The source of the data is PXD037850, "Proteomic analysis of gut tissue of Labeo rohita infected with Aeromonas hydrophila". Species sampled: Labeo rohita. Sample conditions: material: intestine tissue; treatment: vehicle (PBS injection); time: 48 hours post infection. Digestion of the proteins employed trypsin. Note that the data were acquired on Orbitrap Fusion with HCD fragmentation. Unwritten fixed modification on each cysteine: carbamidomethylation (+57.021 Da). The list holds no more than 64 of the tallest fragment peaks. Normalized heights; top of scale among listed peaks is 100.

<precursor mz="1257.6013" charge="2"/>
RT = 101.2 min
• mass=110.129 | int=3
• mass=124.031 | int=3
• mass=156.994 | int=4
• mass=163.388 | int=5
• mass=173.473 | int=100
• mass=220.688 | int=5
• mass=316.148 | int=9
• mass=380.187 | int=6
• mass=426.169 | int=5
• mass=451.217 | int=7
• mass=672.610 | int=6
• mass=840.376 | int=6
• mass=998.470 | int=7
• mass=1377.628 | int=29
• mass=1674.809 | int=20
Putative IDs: {"LSDYFDVPLSPPANPFEAMFEK": 0.60, "something else": 0.40}
Measured neutral mass: 2513.188 Da
Peak annotations:
1377.628	y(12)+
1674.809	y(15)+
316.148	b(3)+
998.470	y(8)+
840.376	b(7)+